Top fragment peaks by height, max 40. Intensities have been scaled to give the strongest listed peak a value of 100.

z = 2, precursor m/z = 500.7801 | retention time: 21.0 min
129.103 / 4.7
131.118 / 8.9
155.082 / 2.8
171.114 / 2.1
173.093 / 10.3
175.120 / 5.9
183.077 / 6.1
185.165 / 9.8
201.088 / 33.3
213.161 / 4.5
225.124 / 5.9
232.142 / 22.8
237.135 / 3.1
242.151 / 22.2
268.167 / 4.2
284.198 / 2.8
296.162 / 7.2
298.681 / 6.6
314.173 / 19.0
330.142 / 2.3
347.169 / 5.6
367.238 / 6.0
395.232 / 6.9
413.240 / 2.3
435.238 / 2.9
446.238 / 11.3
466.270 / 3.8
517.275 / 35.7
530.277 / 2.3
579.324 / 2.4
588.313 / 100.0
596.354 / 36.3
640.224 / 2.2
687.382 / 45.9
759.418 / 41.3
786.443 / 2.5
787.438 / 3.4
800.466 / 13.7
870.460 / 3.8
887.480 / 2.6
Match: EALVAAVDGR, good
Mods: none | Elemental formula: C42H73N13O15 | Calculated mass: 999.5349 Da | Bond coverage: 8 of 9 | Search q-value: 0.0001 | Protein match: Threonine--tRNA ligase (thrS, A0A1M6F7E6) | Position in protein: 34-43
Ions assigned: y6 588.313; y7 687.382; y5 517.275; b2 201.088; y2 232.142; int(VAA) 242.151; b3 314.173; y8 800.466; y4 446.238; a2 173.093; int(LV-CO) 185.165; b3-H2O 296.162; b4-H2O 395.232; b2-H2O 183.077; y1 175.120; y3 347.169; int(LV) 213.161; b5-H2O 466.270; int(ALV) 284.198; y3-NH3 330.142; b4 413.240; int(VA) 171.114

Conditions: Biological source: Desulfofundulus sp. TPOSR. The sample: strain: TPOSR (DSM 110707); genome: GCF_011393055.1; material: cells; treatment: lactate (20 mM) as electron donor; time: mid-exponential phase. The digest was prepared with trypsin. Instrument used: Orbitrap Exploris 480. Fragmentation used: HCD.